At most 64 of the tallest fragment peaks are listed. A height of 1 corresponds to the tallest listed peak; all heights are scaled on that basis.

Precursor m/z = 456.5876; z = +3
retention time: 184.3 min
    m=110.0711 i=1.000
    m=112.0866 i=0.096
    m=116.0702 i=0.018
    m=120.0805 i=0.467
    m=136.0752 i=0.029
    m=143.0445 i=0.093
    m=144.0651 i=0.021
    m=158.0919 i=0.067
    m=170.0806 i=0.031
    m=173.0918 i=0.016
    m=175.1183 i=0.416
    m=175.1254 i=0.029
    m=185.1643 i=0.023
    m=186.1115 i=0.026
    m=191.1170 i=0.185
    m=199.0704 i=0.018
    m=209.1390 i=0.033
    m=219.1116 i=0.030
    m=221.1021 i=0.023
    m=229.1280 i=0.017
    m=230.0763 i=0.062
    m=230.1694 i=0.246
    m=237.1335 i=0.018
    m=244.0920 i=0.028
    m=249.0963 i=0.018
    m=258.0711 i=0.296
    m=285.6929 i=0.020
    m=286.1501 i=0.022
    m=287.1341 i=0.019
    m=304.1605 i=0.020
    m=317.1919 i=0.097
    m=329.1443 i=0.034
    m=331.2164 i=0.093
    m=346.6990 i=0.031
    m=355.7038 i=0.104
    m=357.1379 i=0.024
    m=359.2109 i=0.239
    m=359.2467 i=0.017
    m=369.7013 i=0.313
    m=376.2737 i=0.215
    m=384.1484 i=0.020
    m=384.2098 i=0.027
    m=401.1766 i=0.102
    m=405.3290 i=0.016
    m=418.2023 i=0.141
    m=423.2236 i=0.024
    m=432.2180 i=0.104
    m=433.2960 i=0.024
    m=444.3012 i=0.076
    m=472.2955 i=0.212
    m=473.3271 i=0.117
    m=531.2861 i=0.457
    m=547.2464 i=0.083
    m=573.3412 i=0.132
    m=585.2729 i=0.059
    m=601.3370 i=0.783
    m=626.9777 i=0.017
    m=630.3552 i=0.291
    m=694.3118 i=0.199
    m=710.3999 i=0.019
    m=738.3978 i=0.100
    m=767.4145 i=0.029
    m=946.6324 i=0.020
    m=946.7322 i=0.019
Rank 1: [TMT6plex]-Q[Deamidated]IEHVINER (confident)
Modifications: a TMT 6/10/11-plex tag on the N-terminus and deamidation on Q1; Monoisotopic mass: 1366.7408 Da; Explained intensity: 65%; Bond coverage: 8 of 8; Stretches of unproven order: none
Assigned peaks: 175.1183 y1, 304.1605 y2, 418.2023 y3, 531.2861 y4, 630.3552 y5, 767.4145 y6, 384.2098 y6++, 359.2109 b1, 472.2955 b2, 601.3370 b3, 738.3978 b4, 369.7013 b4++, 158.0919 y1-NH3, 286.1501 y2-H2O, 287.1341 y2-NH3, 401.1766 y3-NH3, 331.2164 a1, 444.3012 a2, 573.3412 a3, 710.3999 a4, 209.1390 HV-CO internal, 237.1335 HV internal, 244.0920 NE internal, 110.0711 immonium H, 112.0866 immonium R-NH3, 230.1694 intact tag

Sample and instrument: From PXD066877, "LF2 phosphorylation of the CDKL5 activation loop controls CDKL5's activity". Sample source (organism): Chlamydomonas reinhardtii. Sample details: method: TMT 6-plex, Q Exactive Plus. The digesting enzyme was trypsin. The fragments were produced by HCD.